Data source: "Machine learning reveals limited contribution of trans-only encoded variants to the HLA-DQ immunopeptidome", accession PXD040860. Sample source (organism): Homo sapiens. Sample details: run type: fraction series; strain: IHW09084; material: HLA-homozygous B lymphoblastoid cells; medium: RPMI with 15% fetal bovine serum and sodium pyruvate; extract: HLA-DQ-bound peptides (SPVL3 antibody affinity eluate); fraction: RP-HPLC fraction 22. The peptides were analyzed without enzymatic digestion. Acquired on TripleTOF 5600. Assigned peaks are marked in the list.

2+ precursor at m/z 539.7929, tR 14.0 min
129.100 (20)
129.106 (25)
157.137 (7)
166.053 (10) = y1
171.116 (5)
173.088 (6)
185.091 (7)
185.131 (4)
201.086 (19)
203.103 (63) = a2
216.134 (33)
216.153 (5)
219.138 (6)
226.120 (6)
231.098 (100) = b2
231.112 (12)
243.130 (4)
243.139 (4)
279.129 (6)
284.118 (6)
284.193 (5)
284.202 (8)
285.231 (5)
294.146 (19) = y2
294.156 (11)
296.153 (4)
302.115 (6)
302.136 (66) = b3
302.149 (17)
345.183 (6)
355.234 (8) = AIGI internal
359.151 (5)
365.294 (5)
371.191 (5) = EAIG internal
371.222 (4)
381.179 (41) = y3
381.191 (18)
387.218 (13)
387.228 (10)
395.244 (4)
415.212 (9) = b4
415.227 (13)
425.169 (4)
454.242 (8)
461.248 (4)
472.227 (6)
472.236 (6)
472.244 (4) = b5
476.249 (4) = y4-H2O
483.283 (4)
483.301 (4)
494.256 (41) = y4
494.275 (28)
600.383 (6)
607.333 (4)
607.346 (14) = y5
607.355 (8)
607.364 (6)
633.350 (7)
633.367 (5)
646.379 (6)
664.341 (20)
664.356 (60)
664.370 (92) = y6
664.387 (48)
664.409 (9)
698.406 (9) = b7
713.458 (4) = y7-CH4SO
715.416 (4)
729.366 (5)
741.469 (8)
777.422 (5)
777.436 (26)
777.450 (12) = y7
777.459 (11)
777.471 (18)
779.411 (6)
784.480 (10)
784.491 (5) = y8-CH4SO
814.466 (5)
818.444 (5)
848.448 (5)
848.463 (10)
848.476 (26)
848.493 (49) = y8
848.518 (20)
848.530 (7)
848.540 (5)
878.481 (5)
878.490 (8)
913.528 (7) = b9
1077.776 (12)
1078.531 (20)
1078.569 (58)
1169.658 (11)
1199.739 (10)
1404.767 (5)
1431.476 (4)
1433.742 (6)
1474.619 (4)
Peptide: TEAIGIISKM[+15.9949] (confident, 99%)
Modifications: oxidation on M10
Molecular formula: C46H83N11O16S
Precursor mass error: -2.5 ppm
Backbone bonds with an ion: 8 of 9
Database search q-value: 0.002
From protein: Condensin complex subunit 1 (NCAPD2, Q15021)
Observed mass: 1077.571 Da
Stretches of unproven order: T1-E2